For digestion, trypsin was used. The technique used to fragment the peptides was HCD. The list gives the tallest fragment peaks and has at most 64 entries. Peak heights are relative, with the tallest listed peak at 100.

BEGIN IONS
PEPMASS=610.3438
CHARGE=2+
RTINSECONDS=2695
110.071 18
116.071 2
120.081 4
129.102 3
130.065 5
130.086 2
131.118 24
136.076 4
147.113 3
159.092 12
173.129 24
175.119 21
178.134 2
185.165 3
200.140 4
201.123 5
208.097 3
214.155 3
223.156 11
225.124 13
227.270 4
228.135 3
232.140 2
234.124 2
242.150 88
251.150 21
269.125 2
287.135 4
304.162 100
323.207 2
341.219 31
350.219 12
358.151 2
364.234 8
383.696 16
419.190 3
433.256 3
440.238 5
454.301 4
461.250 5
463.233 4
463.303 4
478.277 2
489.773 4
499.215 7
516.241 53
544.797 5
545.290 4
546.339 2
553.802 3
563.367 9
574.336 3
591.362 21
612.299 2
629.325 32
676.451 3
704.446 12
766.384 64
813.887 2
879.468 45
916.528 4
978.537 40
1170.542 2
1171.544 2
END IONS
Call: LQVLHIPDER
ID confidence: almost certain
Precursor mass error: +0.8 ppm
Matched intensity: 85%
Bond coverage: 9 of 9
Neutral mass: 1218.673 Da
Specificity: one end was not made by the enzyme
Ions assigned:
| m/z | ion |
|---|---|
| 110.071 | H immonium |
| 175.119 | y(1) |
| 200.140 | internal-QV-CO |
| 214.155 | a(2) |
| 223.156 | internal-LH-CO |
| 225.124 | b(2)-NH3 |
| 228.135 | internal-QV |
| 242.150 | b(2) |
| 251.150 | internal-LH |
| 287.135 | y(2)-NH3 |
| 304.162 | y(2) |
| 323.207 | b(3)-H2O |
| 341.219 | b(3) |
| 350.219 | internal-VLH |
| 364.234 | internal-LHI |
| 383.696 | y(6)²⁺ |
| 419.190 | y(3) |
| 440.238 | y(7)²⁺ |
| 454.301 | b(4) |
| 463.233 | internal-HIPD |
| 463.303 | internal-VLHI |
| 478.277 | internal-QVLH |
| 489.773 | y(8)²⁺ |
| 499.215 | y(4)-NH3 |
| 516.241 | y(4) |
| 544.797 | y(9)-H2O²⁺ |
| 545.290 | y(9)-NH3²⁺ |
| 553.802 | y(9)²⁺ |
| 563.367 | a(5) |
| 574.336 | b(5)-NH3 |
| 591.362 | b(5) |
| 612.299 | y(5)-NH3 |
| 629.325 | y(5) |
| 676.451 | a(6) |
| 704.446 | b(6) |
| 766.384 | y(6) |
| 879.468 | y(7) |
| 916.528 | b(8) |
| 978.537 | y(8) |